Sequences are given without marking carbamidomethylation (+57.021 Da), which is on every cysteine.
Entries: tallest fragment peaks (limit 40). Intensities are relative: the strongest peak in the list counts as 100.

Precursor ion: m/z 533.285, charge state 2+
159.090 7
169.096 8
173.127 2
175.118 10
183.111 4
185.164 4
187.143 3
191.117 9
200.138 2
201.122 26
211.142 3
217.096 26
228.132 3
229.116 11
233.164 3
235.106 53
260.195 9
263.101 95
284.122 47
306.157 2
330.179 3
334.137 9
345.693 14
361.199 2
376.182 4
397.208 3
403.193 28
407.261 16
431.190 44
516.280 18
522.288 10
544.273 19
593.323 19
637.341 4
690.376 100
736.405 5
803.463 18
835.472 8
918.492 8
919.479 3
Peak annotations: 260.20 [y2], 407.26 [y3], 522.29 [y4], 593.32 [y5], 690.38 [y6], 345.69 [y6++], 803.46 [y7], 918.49 [y8], 263.10 [b2], 376.18 [b3], 544.27 [b5], 235.11 [a2], 516.28 [a5], 169.10 [internal-PA], 201.12 [internal-DL-CO], 211.14 [internal-LP], 229.12 [internal-DL], 284.12 [internal-PAD], 334.14 [internal-ADF], 397.21 [internal-DLPA], 431.19 [internal-PADF]
Possible sequences:
- FDLPADFLK [0.99]
Modifications: none | Chemical formula: C52H76N10O14 | Theoretical neutral mass: 1064.5542 Da | Cleavages seen: 7 of 8 | Neutral mass: 1064.555 Da | Stretches of unproven order: L8-K9

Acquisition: Protease used: trypsin. Source instrument: Q Exactive.